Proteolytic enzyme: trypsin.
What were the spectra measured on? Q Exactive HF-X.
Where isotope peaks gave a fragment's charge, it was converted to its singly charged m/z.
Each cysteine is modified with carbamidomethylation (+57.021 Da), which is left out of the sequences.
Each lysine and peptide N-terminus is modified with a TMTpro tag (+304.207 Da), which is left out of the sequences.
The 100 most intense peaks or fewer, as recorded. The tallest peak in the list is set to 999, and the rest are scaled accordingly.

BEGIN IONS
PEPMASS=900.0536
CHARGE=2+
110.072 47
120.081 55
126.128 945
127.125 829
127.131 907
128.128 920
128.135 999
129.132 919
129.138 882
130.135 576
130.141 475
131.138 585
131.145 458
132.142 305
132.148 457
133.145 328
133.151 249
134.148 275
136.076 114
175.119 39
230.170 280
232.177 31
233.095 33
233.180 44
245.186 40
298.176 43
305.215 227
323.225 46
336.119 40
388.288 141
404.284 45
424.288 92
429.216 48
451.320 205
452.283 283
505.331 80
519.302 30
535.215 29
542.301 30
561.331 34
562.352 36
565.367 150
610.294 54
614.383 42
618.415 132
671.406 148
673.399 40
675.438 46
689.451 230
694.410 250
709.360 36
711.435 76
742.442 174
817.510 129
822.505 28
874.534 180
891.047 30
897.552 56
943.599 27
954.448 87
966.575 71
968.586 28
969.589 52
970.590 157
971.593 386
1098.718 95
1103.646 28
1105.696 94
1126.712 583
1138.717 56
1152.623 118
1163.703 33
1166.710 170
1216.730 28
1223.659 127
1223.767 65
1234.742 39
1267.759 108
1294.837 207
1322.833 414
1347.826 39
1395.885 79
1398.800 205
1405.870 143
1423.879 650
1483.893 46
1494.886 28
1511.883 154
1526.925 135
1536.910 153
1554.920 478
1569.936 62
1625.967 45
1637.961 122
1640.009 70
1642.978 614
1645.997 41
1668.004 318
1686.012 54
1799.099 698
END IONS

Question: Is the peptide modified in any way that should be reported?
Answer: No, there is none to report.

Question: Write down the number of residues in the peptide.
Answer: Length: 10 residues.

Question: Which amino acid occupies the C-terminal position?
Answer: Leucine or isoleucine, written L/I.

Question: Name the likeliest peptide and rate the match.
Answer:
1. FLEKPVTMLL: confident

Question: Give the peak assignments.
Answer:
120.081,Imm-F
126.128,reporter
127.125,reporter
127.131,reporter
128.128,reporter
128.135,reporter
129.132,reporter
129.138,reporter
130.135,reporter
130.141,reporter
131.138,reporter
131.145,reporter
132.142,reporter
132.148,reporter
133.145,reporter
133.151,reporter
134.148,reporter
245.186,y2
298.176,internal PVT
305.215,whole tag
424.288,a1
429.216,internal PVTM
452.283,b1
542.301,internal PVTML
565.367,b2
673.399,y6
675.438,internal LEK
694.410,b3
891.047,parent-H2O^2
1098.718,a4
1105.696,y7
1126.712,b4
1216.730,y8-H2O
1223.767,b5
1234.742,y8
1294.837,a6
1322.833,b6
1347.826,y9
1395.885,a7
1405.870,b7-H2O
1423.879,b7
1526.925,a8
1536.910,b8-H2O
1554.920,b8
1640.009,a9
1668.004,b9
1799.099,parent

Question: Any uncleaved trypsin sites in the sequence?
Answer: None were missed.